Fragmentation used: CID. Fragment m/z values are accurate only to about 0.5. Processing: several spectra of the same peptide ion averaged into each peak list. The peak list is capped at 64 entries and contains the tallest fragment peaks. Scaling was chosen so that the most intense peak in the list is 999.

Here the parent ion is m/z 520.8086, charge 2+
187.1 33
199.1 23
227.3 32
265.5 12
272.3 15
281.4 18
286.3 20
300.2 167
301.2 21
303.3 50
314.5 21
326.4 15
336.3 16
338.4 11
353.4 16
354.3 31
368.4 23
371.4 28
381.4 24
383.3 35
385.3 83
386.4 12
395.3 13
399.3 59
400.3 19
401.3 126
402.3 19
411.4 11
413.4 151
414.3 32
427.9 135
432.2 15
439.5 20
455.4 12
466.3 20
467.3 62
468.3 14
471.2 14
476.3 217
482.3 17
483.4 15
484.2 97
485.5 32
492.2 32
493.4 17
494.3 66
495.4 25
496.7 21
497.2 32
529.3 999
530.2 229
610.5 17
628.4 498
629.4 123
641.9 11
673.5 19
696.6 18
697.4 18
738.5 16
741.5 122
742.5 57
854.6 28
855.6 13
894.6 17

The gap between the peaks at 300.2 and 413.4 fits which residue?
They sit 113.2 apart, and that matches leucine or isoleucine (L/I) (residue mass 113.1).

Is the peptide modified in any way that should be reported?
No modifications to list.

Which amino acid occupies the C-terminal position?
Residue: lysine (K).

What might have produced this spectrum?
1) GELLVPERK	firm, 99%

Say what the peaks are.
303.3: y2+ +RK
529.3: y4+ +PE
628.4: y5+ +V
741.5: y6+ +L
371.4: y6++
854.6: y7+ +L
427.9: y7++
187.1: b2+ +GE
300.2: b3+ +L
413.4: b4+ +L
286.3: y2-NH3+
494.3: b5-H2O+
385.3: a4+
495.4: b5-H2O+ 13C
530.2: y4+ 13C
629.4: y5+ 13C
742.5: y6+ 13C
855.6: y7+ 13C